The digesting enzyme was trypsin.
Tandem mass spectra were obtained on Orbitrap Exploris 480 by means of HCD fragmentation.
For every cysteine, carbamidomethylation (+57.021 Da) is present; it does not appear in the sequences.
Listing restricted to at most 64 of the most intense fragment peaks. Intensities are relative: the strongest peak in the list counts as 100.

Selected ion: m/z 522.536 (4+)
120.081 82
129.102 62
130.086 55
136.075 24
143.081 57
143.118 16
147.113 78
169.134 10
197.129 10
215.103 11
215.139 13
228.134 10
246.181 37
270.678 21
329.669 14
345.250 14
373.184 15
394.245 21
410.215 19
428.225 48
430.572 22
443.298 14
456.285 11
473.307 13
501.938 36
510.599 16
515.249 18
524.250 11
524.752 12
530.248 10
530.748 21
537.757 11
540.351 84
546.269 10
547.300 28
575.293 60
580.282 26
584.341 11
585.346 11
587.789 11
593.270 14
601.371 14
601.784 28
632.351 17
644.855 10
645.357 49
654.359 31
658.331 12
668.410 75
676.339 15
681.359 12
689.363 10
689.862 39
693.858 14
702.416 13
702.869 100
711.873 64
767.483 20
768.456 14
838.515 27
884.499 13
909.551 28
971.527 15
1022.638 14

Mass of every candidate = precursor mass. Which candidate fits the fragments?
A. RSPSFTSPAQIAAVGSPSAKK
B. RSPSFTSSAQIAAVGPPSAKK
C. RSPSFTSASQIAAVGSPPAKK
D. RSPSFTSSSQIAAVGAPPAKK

Candidate D.

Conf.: 0.99
Ion assignments:
120.081	imm(F)
129.102	y1-H2O
130.086	y1-NH3
143.081	internal AA
147.113	y1
228.134	internal AVG
270.678	y5 2+
329.669	b6-H2O 2+
373.184	b7-H2O 2+
394.245	internal PPAK
410.215	b4-H2O
428.225	b4
443.298	y4
524.250	b10-H2O 2+
524.752	b10-H2O 2+ M+1
540.351	y5
547.300	a5
575.293	b5
658.331	b6-H2O
668.410	y7
676.339	b6
767.483	y8
838.515	y9
909.551	y10
1022.638	y11